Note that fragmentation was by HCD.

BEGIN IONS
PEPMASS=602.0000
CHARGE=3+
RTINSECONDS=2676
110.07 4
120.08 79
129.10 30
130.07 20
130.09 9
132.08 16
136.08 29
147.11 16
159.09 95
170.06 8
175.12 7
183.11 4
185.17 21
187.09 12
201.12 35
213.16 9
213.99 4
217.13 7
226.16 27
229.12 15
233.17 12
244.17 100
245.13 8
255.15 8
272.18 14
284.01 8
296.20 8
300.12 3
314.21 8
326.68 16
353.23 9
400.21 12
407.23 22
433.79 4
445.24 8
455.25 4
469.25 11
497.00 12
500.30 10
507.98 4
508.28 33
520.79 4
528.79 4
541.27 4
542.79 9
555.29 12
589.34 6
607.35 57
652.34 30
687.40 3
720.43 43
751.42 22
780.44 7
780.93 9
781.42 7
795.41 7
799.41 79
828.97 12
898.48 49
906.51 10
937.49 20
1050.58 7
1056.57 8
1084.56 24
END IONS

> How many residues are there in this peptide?
Length: 15 residues.

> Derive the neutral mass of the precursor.
Take the m/z, subtract 1.00728, multiply what remains by 3, and you get 1802.978 Da.

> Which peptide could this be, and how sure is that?
FPVRPSDVWIVTYPK, probability 0.99

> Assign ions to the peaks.
120.08	imm. F
129.10	y1-H2O
130.09	y1-NH3
136.08	imm. Y
147.11	y1
159.09	imm. W
183.11	internal VT-H2O
185.17	internal IV-CO
201.12	internal VT
213.16	internal IV
217.13	a2
226.16	y2-H2O
244.17	y2
245.13	b2
296.20	internal IVT-H2O
300.12	internal PSD
314.21	internal IVT
353.23	internal PVR
400.21	b7++
407.23	y3
445.24	y7-NH3++
500.30	b4
508.28	y4
542.79	b9++
589.34	y5-H2O
607.35	y5
652.34	internal PVRPSD
720.43	y6
780.44	y13++
780.93	y13++ isotope
799.41	b7
828.97	y14++
898.48	b8
906.51	y7
1056.57	a9
1084.56	b9

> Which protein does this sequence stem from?
Sulfotransferase 4A1 (SULT4A1, Q9BR01), residues 41 to 55.

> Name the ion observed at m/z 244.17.
The ion observed at m/z 244.17 is y2. It represents the last 2 residues (PK), charge 1+.

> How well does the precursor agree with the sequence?
Against the calculated m/z of 601.9979, the error is +3.4 ppm.

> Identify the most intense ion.
The signal at m/z 244.17 is annotated y2: the last 2 residues (PK), charge 1+.